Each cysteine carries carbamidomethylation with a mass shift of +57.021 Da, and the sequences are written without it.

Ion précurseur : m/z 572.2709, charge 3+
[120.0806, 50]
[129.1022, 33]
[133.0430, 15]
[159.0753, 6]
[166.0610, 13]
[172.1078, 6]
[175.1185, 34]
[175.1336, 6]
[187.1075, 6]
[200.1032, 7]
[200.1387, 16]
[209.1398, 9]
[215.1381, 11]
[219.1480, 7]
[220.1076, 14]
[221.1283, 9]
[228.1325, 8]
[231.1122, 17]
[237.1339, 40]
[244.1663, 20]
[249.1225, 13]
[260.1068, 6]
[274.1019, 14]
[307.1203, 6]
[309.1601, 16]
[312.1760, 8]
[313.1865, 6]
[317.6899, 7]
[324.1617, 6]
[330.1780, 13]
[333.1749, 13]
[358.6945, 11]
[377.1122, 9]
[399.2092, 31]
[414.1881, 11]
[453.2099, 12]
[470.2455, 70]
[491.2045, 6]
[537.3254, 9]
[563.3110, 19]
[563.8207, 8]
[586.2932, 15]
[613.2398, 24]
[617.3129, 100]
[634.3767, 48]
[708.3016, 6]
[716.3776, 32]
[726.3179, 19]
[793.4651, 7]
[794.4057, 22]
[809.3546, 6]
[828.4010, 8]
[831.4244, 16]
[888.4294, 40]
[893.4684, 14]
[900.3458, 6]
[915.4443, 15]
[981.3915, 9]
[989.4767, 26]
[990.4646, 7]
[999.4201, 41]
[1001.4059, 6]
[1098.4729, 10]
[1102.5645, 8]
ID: VHSECLTGDVFASHR
Confidence: 0.99
Molecular formula: C72H111N23O24S; Precursor error: +0.9 ppm; Explained intensity: 62%; Bonds covered: 12 of 14; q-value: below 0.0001; Protein match: Riboflavin biosynthesis protein RibBA (ribBA, A0ABM5LY42); Protein positions: 252-266; Order not fixed by the main ion series: V1-H2, G8-D9
Marked peaks: 120.0806 [imm F], 133.0430 [imm C(cam)], 159.0753 [int. TG], 175.1185 [y1], 209.1398 [a2], 215.1381 [int. LT], 237.1339 [b2], 274.1019 [int. TGD], 307.1203 [b5^2+], 309.1601 [y5^2+], 312.1760 [y2], 324.1617 [b3], 358.6945 [y6^2+], 377.1122 [int. SEC], 399.2092 [y3], 414.1881 [b7^2+], 453.2099 [b4], 470.2455 [y4], 491.2045 [b9-18^2+], 613.2398 [b5], 617.3129 [y5], 708.3016 [b6-18], 716.3776 [y6], 726.3179 [b6], 809.3546 [b7-18], 888.4294 [y8], 981.3915 [b9-18], 989.4767 [y9], 999.4201 [b9], 1098.4729 [b10], 1102.5645 [y10]

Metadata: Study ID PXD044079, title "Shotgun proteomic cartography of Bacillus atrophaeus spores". Sample source (organism): Bacillus atrophaeus ATCC 9372. Sample conditions: strain: ATCC 9372; material: spores; extract: SDS-PAGE single band, trypsin digest. Protein digestion was performed with trypsin. The experiment used Q Exactive HF as its mass spectrometer.